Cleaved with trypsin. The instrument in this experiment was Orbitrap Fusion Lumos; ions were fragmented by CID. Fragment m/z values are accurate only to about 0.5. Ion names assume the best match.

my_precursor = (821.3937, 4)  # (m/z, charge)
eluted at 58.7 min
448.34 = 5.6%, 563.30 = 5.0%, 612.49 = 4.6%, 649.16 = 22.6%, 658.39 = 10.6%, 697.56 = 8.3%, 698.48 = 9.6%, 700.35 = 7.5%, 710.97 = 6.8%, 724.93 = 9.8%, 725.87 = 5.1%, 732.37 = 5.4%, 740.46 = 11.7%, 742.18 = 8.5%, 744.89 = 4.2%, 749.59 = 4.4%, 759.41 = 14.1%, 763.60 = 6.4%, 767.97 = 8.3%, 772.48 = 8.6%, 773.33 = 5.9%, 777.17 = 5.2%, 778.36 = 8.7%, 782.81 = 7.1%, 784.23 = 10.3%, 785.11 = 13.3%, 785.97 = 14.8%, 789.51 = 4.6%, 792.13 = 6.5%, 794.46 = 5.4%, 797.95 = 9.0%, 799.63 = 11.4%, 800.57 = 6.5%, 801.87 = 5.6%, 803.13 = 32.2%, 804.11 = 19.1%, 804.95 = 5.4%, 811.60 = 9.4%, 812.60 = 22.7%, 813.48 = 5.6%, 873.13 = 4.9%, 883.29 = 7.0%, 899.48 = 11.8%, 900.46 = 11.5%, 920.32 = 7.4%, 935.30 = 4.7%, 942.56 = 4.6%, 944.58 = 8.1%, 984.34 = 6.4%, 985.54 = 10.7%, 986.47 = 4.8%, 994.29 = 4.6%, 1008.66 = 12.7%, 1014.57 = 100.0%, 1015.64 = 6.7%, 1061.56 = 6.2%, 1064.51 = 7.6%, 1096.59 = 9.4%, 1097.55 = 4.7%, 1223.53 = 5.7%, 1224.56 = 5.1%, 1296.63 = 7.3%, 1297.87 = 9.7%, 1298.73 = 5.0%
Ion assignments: {"448.34": "y4", "563.30": "y5", "649.16": "y12²⁺", "697.56": "y20³⁺", "698.48": "y13²⁺", "700.35": "y6", "740.46": "y21³⁺", "778.36": "y22³⁺", "784.23": "y15²⁺", "794.46": "b14²⁺", "799.63": "y7", "800.57": "y7 iso1", "899.48": "y25³⁺", "944.58": "b17²⁺", "1014.57": "y28³⁺", "1064.51": "b9", "1296.63": "y12", "1297.87": "y24²⁺"}
Match: LESEETM[Dioxidation]VLEAHDAQGDVPVTVTVHDFPGK (prob. 65%); else something unlisted (prob. 35%)